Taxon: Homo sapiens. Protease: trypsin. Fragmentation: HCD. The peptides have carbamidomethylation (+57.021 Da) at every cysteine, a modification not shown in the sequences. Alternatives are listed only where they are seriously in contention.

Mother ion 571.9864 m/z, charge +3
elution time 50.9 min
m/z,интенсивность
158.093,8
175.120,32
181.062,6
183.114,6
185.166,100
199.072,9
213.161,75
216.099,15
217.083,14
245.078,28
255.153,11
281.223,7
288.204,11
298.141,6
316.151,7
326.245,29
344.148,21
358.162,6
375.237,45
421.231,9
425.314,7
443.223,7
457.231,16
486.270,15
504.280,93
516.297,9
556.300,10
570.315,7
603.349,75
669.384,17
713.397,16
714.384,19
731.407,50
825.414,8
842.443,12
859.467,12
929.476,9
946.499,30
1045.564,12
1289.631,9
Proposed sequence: LVLVN[Deamidated]EVSQQVESLR (99%)
Modifications: deamidation on N5
Precursor error: +3.8 ppm
Matched intensity: 91%
Cleavages seen: 12 of 14
Taxon: Homo sapiens
Measured neutral mass: 1712.937 Da
Order not fixed by the main ion series: L1-V2, N5-E6
Fragment assignments: y1-NH3 (158.093); y1 (175.120); a2 (185.166); int(ES-H2O) (199.072); b2 (213.161); int(SQ) (216.099); int(ES) (217.083); int(N[Deamidated]E) (245.078); y2 (288.204); int(EVS-H2O) (298.141); int(EVS) (316.151); b3 (326.245); int(VN[Deamidated]E) (344.148); y3 (375.237); y7-H2O^2 (421.231); b4 (425.314); int(LVN[Deamidated]E) (457.231); y4-H2O (486.270); y4 (504.280); y5 (603.349); b6 (669.384); y6-H2O (713.397); y6-NH3 (714.384); y6 (731.407); y7-NH3 (842.443); y7 (859.467); y8-NH3 (929.476); y8 (946.499); y9 (1045.564); y11 (1289.631)